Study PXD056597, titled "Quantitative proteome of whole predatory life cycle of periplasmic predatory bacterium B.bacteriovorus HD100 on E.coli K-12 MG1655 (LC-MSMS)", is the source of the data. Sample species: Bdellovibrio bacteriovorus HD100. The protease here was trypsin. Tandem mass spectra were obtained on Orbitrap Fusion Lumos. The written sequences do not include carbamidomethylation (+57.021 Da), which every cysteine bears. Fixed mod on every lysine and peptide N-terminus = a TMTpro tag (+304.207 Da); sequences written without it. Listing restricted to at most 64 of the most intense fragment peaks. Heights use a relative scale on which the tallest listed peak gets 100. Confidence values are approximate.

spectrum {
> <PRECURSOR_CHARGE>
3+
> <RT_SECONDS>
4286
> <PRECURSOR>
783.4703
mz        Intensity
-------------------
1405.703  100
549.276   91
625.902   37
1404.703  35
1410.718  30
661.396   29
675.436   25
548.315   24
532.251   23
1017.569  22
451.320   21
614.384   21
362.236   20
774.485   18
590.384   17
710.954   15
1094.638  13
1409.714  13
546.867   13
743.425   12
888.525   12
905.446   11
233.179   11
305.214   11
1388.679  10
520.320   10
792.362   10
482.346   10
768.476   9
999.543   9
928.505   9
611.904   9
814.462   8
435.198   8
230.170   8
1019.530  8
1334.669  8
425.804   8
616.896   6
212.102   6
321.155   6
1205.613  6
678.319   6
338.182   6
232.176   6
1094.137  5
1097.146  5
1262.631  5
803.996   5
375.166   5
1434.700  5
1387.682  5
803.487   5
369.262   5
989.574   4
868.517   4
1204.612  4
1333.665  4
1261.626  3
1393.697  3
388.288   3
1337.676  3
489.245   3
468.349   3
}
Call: KLIESAVANAEYK
Chance of being right: 99%
PTMs: only the fixed ones | Formula: C88[13C]21H181N19[15N]6O30 | Precursor error: -1.8 ppm | Backbone bonds with an ion: 12 of 12 | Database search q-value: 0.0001 | Precursor neutral mass: 2347.389 Da | Order taken from the database: none
Interpreted peaks:
- 625.902: b6^2+
- 675.436: b7^2+
- 451.320: y1
- 614.384: y2
- 590.384: b5^2+
- 710.954: b8^2+
- 546.867: b4^2+
- 743.425: y3
- 305.214: tag ion
- 482.346: b3^2+
- 999.543: y6
- 928.505: y5
- 814.462: y4
- 425.804: b2^2+
- 616.896: b6-18^2+
- 803.996: b10^2+ iso1
- 803.487: b10^2+
- 369.262: b1^2+
Likely interfering peptide: GWLLNEPNYR [z=2] - y2 338.182, b2 548.315, y4 549.276, b3 661.396, y5 678.319, b4 774.485, y6 792.362, b5 888.525, y7 905.446, b6 1017.569, y9 1204.612